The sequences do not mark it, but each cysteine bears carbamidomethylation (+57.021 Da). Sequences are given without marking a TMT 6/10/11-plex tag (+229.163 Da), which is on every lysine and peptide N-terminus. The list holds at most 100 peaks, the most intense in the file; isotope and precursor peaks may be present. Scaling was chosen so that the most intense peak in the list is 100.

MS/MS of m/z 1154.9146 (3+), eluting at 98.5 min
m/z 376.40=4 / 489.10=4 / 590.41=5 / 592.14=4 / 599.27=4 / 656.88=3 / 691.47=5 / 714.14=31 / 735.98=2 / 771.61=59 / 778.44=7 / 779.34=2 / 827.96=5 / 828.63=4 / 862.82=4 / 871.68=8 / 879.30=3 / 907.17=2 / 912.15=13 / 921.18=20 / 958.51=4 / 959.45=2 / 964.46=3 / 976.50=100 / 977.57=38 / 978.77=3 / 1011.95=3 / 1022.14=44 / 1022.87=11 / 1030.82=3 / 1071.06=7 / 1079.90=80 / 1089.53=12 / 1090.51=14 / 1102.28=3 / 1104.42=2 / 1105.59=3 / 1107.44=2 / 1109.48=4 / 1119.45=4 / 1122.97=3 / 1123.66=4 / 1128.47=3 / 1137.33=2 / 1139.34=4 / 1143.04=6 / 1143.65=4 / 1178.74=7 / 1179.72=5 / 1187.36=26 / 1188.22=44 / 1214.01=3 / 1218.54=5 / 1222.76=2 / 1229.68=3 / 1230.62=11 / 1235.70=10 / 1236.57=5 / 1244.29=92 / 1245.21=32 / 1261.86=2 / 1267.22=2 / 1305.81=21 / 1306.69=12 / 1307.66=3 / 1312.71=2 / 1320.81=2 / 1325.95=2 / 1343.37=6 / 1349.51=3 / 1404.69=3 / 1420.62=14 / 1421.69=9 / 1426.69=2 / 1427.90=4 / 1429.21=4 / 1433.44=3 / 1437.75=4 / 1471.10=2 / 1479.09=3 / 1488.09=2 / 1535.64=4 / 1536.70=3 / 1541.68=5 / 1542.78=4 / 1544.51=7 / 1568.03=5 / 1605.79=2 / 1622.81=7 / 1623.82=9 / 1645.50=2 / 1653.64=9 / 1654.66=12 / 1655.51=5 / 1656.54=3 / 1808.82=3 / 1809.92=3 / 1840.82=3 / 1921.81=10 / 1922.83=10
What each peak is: 590.41 is y3 +TLK, 691.47 is y4 +T, 778.44 is y5 +S, 976.50 is y7 +PT, 1089.53 is y8 +L, 1218.54 is y9 +E, 1305.81 is y10 +S, 1420.62 is y11 +D, 1535.64 is y12 +D, 1622.81 is y13 +S, 1808.82 is y15 +SV, 1921.81 is y16 +I, 599.27 is b3 +VNR, 1426.69 is b10, 714.14 is b10++, 1541.68 is b11 +D, 771.61 is b11++, 1654.66 is b12 +I, 1840.82 is b14 +SV, 921.18 is b14++, 964.46 is b15++ +S, 1022.14 is b16++ +D, 1079.90 is b17++ +D, 1122.97 is b18++ +S, 1187.36 is b19++ +E, 1244.29 is b20++ +L, 958.51 is y7-H2O, 1235.70 is b20-NH3++, 912.15 is b14-H2O++ or b14-NH3++, 779.34 is y5 isotope, 977.57 is y7 isotope, 1306.69 is y10 isotope, 1421.69 is y11 isotope, 1536.70 is y12 isotope, 1542.78 is b11 isotope, 1623.82 is y13 isotope, 1655.51 is b12 isotope, 1809.92 is y15 isotope, 1922.83 is y16 isotope
ID: VNRPGWNEEDDISVSDDSELPTSTTLK (99%)
Formula: C142[13C]8H238N36[15N]2O55; Calculated monoisotopic mass: 3461.7204 Da; Precursor mass error: +0.5 ppm; Share of listed intensity explained: 69%; Cleavages seen: 14 of 26; Organism: Mus musculus; Precursor neutral mass: 3461.722 Da

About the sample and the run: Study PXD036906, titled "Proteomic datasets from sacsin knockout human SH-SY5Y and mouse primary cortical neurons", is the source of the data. The sample originates from Mus musculus. The protein sample was treated with trypsin for digestion. Fragmentation method: CID. Fragment m/z values are accurate only to about 0.5.